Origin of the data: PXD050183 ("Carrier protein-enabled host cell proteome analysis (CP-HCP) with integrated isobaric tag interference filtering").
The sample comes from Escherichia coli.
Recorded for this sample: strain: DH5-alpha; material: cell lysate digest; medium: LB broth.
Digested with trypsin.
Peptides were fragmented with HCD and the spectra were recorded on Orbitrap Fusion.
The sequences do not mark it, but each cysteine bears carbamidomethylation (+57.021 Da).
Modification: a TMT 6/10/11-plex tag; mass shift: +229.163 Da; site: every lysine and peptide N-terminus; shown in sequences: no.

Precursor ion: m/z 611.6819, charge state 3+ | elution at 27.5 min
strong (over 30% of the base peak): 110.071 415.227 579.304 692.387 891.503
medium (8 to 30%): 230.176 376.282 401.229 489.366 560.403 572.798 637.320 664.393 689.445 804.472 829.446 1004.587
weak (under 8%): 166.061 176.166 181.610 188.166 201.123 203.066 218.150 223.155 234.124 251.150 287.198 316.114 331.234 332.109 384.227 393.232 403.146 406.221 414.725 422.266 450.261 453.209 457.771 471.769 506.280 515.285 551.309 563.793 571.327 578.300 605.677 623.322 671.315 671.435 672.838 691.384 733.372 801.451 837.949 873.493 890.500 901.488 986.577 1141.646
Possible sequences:
* GYEIHISDEALK [99%]
Modifications: only the fixed ones | Molecular formula: C77[13C]8H135N17[15N]2O25 | Theoretical neutral mass: 1832.0086 Da | Precursor mass error: +8.3 ppm | Intensity explained: 90% | Bond coverage: 10 of 11 | Organism: Escherichia coli | Precursor neutral mass: 1832.024 Da | Order not fixed by the main ion series: G1-Y2
Fragment matches:
110.071: H immonium
201.123: int. IS
203.066: int. SD
223.155: int. IH-CO
251.150: int. IH
316.114: int. DEA
332.109: int. SDE
376.282: y1
403.146: int. SDEA
406.221: b5-H2O(2+)
415.227: b5(2+)
422.266: a2
450.261: b2
453.209: int. HISD
471.769: b6(2+)
489.366: y2
506.280: b7-H2O(2+)
515.285: b7(2+)
551.309: a3
560.403: y3
563.793: b8-H2O(2+)
571.327: y8(2+)
572.798: b8(2+)
579.304: b3
605.677: precursor-H2O(3+)
637.320: b9(2+)
664.393: a4
671.435: y4-H2O
672.838: b10(2+)
689.445: y4
692.387: b4
801.451: a5
804.472: y5
829.446: b5
873.493: y6-H2O
891.503: y6
986.577: y7-H2O
1004.587: y7
1141.646: y8